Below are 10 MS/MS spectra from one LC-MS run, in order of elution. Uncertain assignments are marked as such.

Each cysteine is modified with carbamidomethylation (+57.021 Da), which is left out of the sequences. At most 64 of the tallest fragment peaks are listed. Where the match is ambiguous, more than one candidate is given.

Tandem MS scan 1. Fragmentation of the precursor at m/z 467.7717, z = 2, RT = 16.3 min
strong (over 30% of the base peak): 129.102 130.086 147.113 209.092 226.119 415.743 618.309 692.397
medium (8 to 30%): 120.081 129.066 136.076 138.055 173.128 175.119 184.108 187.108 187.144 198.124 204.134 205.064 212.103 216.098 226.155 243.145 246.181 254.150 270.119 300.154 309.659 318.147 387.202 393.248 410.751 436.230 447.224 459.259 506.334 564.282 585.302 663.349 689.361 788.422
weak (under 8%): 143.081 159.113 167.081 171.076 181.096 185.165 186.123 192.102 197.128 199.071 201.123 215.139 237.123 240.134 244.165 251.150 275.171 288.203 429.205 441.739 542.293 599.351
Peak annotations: F immonium at 120.08, y1-H2O+ at 129.10, y1-NH3+ at 130.09, y1+ at 147.11, b2-NH3+ at 226.12, b2+ at 243.15, y2+ at 246.18, int GEL at 300.15, y3+ at 393.25, y7++ at 410.75, b4+ at 429.21, int GELF at 447.22, prec-NH3++ at 459.26, y4+ at 506.33, b5+ at 542.29, b6+ at 689.36, y6+ at 692.40, b7+ at 788.42
Call: NKGELFVK
Confidence: very high

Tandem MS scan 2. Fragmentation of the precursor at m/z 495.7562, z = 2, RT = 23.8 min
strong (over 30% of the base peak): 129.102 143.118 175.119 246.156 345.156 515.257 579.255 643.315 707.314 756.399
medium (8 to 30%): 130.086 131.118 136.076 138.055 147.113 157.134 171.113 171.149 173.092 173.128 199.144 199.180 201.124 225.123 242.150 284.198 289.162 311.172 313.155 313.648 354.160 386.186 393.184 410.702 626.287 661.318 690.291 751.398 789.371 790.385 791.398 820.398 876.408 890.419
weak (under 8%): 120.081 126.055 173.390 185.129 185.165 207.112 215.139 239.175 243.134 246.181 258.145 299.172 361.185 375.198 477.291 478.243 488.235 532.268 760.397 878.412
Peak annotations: a2+ at 143.12, b2+ at 171.11, y1+ at 175.12, y2+ at 246.16, b3+ at 284.20, int IQG at 299.17, y6-H2O++ at 345.16, y6++ at 354.16, y3+ at 375.20, y7++ at 410.70, y5-CH4SO+ at 515.26, y5+ at 579.26, y6-CH4SO+ at 643.32, y6-NH3+ at 690.29, y6+ at 707.31, y7-CH4SO+ at 756.40, y7+ at 820.40
Call: GLIQGM(ox)EAR
Confidence: very high

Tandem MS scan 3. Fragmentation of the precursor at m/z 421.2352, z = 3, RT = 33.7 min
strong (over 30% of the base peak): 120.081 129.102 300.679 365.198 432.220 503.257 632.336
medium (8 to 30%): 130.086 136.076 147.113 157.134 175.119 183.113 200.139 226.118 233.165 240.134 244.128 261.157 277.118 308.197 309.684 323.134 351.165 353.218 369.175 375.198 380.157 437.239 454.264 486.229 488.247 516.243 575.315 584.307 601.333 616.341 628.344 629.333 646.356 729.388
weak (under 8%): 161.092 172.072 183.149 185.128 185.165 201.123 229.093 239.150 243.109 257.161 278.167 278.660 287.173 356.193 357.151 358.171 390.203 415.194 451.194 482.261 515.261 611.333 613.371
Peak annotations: F immonium at 120.08, y1-H2O+ at 129.10, y1-NH3+ at 130.09, y1+ at 147.11, a2+ at 233.17, y2-NH3+ at 244.13, b2+ at 261.16, int LNQ at 356.19, int NQN at 357.15, b3-NH3+ at 358.17, b3+ at 375.20, y4-NH3+ at 486.23, y4+ at 503.26, b5+ at 575.32, y5+ at 616.34, b6-H2O+ at 628.34, b6-NH3+ at 629.33, b6+ at 646.36
Call: FLNSLALNQNK
Confidence: very high

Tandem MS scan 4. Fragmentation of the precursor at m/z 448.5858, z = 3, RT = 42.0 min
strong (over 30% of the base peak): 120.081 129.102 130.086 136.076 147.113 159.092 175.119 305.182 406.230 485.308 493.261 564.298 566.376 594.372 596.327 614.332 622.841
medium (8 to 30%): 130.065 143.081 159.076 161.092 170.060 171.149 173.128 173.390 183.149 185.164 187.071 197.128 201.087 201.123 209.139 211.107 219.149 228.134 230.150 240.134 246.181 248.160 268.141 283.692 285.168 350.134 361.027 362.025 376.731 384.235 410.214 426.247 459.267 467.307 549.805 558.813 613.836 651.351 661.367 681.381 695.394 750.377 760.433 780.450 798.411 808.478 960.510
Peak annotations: y1-H2O+ at 129.10, y1-NH3+ at 130.09, y1+ at 147.11, int AS at 159.08, W immonium at 159.09, b2-NH3+ at 211.11, b2+ at 228.13, y2-H2O+ at 230.15, y2+ at 248.16, int QR at 285.17, y3+ at 305.18, b3+ at 384.24, y4+ at 406.23, b7++ at 426.25, y5+ at 493.26, y10-H2O++ at 549.81, y10++ at 558.81, y6+ at 564.30, a5+ at 566.38, b5+ at 594.37, y11-H2O++ at 613.84, y11-NH3++ at 614.33, y11++ at 622.84, y7+ at 750.38, b6+ at 780.45, y9+ at 960.51
Call: VQRPLWASTGTK
Confidence: very high

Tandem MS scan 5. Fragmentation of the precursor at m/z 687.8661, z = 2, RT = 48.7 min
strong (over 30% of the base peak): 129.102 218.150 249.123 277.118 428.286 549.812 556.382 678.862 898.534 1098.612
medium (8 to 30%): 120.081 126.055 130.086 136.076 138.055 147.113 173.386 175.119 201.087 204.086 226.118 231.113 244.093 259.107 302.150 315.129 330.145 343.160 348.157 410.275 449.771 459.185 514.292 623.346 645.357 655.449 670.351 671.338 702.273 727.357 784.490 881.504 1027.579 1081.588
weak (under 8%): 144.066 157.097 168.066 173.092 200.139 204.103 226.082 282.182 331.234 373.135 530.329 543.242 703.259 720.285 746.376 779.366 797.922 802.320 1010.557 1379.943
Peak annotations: F immonium at 120.08, y1-H2O+ at 129.10, y1-NH3+ at 130.09, y1+ at 147.11, int AE-CO at 173.09, y2-H2O+ at 200.14, int AE at 201.09, y2+ at 218.15, int EN-H2O at 226.08, int EN at 244.09, a2+ at 249.12, b2-H2O+ at 259.11, b2+ at 277.12, int PIA at 282.18, int AEN at 315.13, b3-H2O+ at 330.15, y3+ at 331.23, int NEV at 343.16, b3+ at 348.16, int ENE at 373.14, y4-H2O+ at 410.28, y4+ at 428.29, y8++ at 449.77, b4-H2O+ at 459.19, y9++ at 514.29, y10++ at 549.81, y5+ at 556.38, y11++ at 623.35, y6+ at 655.45, prec-H2O++ at 678.86, b6-H2O+ at 702.27, b6-NH3+ at 703.26, b6+ at 720.29, y7+ at 784.49, b7-NH3+ at 802.32, y8-NH3+ at 881.50, y8+ at 898.53, y9-NH3+ at 1010.56, y9+ at 1027.58, y10-NH3+ at 1081.59, y10+ at 1098.61
Call: EFAENEVKPIAK
Confidence: very high

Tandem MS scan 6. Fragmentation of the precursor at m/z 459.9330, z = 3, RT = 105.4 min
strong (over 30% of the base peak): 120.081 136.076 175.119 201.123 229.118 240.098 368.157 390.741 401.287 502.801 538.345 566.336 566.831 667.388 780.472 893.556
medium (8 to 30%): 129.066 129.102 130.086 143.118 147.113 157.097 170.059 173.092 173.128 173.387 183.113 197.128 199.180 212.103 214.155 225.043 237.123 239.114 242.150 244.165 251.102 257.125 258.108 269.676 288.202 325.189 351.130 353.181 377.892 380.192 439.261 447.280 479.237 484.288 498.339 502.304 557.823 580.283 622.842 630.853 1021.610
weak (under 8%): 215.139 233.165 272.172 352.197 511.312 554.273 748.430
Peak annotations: y1+ at 175.12, a2+ at 201.12, int QI-CO at 214.16, b2+ at 229.12, int EQ-H2O at 240.10, int QI at 242.15, int QQ at 257.13, int EQ at 258.11, y4++ at 269.68, y2+ at 288.20, y5-H2O++ at 325.19, int IEH at 380.19, y6++ at 390.74, y3+ at 401.29, y7++ at 447.28, y8-H2O++ at 502.30, y8-NH3++ at 502.80, y8++ at 511.31, y4+ at 538.35, y9-H2O++ at 566.34, y9-NH3++ at 566.83, y10-H2O++ at 630.85, y5+ at 667.39, y6+ at 780.47, y7+ at 893.56, y8+ at 1021.61
Call: VEQQIIEHLLR
Confidence: very high

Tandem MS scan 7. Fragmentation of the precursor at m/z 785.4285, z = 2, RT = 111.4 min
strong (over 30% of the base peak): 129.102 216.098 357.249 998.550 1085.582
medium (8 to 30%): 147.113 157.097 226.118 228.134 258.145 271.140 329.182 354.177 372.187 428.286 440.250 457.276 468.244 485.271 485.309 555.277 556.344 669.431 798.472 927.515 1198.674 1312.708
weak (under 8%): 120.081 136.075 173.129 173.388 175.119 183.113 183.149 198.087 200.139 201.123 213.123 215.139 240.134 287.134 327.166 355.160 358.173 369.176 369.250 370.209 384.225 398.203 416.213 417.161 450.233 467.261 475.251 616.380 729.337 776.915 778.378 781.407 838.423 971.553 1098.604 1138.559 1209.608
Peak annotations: a2+ at 129.10, y1+ at 147.11, b2+ at 157.10, int VT-CO at 173.13, int VT-H2O at 183.11, int TN-H2O at 198.09, int NL-CO at 200.14, int VT at 201.12, int TN at 216.10, int GAP at 226.12, int NL at 228.13, b3-H2O+ at 240.13, b3+ at 258.15, int TNL at 329.18, b4-H2O+ at 354.18, b4-NH3+ at 355.16, y3+ at 357.25, b4+ at 372.19, int TNLS at 416.21, int SAEE at 417.16, y4+ at 428.29, a5+ at 457.28, b5-H2O+ at 467.26, b5-NH3+ at 468.24, b5+ at 485.27, y5+ at 485.31, b6-NH3+ at 555.28, y6+ at 556.34, y7+ at 669.43, prec-NH3++ at 776.92, y8+ at 798.47, y9+ at 927.52, y10+ at 998.55, y11+ at 1085.58, y12+ at 1198.67, y13+ at 1312.71
Call: GVTNLSAEEIAGAPLK
Confidence: very high

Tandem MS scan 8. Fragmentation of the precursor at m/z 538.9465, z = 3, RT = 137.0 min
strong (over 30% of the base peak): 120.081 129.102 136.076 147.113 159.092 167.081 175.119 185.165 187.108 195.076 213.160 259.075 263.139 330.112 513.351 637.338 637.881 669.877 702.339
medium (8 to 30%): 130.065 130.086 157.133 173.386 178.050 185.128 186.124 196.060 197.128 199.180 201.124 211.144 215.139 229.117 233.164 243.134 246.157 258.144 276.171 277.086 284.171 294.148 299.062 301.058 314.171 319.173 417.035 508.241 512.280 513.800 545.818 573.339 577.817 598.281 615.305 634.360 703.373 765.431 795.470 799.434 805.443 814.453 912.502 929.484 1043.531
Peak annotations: F immonium at 120.08, y1-H2O+ at 129.10, y1-NH3+ at 130.09, y1+ at 147.11, b2-H2O+ at 259.08, b2+ at 277.09, y2+ at 294.15, int AIE at 314.17, y5++ at 319.17, b3-H2O+ at 330.11, y9-CH4SO++ at 545.82, y5-CH4SO+ at 573.34, y9++ at 577.82, y10++ at 634.36, y5+ at 637.34, y11-CH4SO++ at 637.88, y11++ at 669.88, y6+ at 765.43, y7+ at 912.50
Call: EM(ox)AIELFKPFVM(ox)K
Confidence: low
Other candidates: EM(ox)ALELFKPFVM(ox)K - low
The sequence fits with Ile and with Leu.

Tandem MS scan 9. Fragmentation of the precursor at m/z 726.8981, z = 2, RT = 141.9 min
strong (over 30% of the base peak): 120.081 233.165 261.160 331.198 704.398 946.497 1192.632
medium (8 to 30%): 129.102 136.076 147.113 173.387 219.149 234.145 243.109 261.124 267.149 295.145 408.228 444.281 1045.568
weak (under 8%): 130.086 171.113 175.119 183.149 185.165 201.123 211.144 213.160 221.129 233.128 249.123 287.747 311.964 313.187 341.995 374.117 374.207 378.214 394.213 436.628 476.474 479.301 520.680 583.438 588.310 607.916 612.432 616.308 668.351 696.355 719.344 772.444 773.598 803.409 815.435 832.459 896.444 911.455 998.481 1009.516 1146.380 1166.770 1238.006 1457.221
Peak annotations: F immonium at 120.08, y1-H2O+ at 129.10, y1-NH3+ at 130.09, Y immonium at 136.08, y1+ at 147.11, int LP-CO at 183.15, int LP at 211.14, int PY-CO at 233.13, a2+ at 233.17, y2+ at 234.15, int NQ at 243.11, int PY at 261.12, b2+ at 261.16, int FF-CO at 267.15, int FF at 295.15, y3-H2O+ at 313.19, y3+ at 331.20, int PYL at 374.21, int FFV at 394.21, b3+ at 408.23, y4+ at 444.28, y10-NH3++ at 588.31, y6+ at 704.40, y7-NH3+ at 815.44, y7+ at 832.46, y8+ at 946.50, b8+ at 1009.52, y9+ at 1045.57, y10+ at 1192.63
Call: IFFVNQPYLPSK
Confidence: very high

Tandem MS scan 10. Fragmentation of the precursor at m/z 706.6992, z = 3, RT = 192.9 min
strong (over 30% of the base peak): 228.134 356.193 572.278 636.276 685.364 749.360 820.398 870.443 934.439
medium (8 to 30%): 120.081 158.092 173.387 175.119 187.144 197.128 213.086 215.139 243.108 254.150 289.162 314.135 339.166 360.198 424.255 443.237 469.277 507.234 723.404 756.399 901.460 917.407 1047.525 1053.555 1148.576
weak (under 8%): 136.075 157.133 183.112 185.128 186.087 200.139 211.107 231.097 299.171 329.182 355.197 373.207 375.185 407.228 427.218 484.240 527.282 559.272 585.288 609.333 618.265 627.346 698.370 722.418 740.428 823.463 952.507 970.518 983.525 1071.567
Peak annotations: int AI-CO at 157.13, y1-NH3+ at 158.09, y1+ at 175.12, int AI at 185.13, int NA at 186.09, int TL-CO at 187.14, int TL-H2O at 197.13, a2+ at 200.14, b2-NH3+ at 211.11, int TE-H2O at 213.09, int TL at 215.14, b2+ at 228.13, int TE at 231.10, int NQ at 243.11, y2+ at 289.16, int QIG at 299.17, int TLN at 329.18, b3-NH3+ at 339.17, b3+ at 356.19, y3+ at 360.20, int GTLT at 373.21, y6++ at 375.19, y4-CH4SO+ at 443.24, b4+ at 469.28, y4+ at 507.23, y5-CH4SO+ at 572.28, b6-H2O+ at 609.33, y5-H2O+ at 618.27, b6+ at 627.35, y5+ at 636.28, y6-CH4SO+ at 685.36, b7-H2O+ at 722.42, b7-NH3+ at 723.40, b7+ at 740.43, y6+ at 749.36, y7-CH4SO+ at 756.40, y7+ at 820.40, b8-H2O+ at 823.46, y8-CH4SO+ at 870.44, y8-NH3+ at 917.41, y8+ at 934.44, b9-H2O+ at 952.51, b9+ at 970.52, y9-CH4SO+ at 983.53, y9+ at 1047.53, b10-H2O+ at 1053.56, b10+ at 1071.57, y10+ at 1148.58
Call: LNQIGTLTETLNAIEM(ox)ANR
Confidence: very high

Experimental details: Label-free metaproteomics of stool microbes from healthy volunteers and ulcerative colitis patients, run in parallel with 16S rRNA sequencing, to find proteins differing between the groups. A subset of samples was also enriched with a biotinylated fluorophosphonate probe to profile active serine hydrolases. Fecal microbes isolated by differential centrifugation; triflic acid protein extraction, reduction, alkylation, trypsin digestion (or FP-probe streptavidin enrichment); C18 desalting; 4 h nano C18 gradient; Orbitrap Fusion DDA, MS1 120K, MS2 30K. Sample conditions: organism: human gut microbiota; material: fecal microbes (stool). Proteolytic enzyme: trypsin. Note that the data were acquired on Orbitrap Fusion with HCD fragmentation.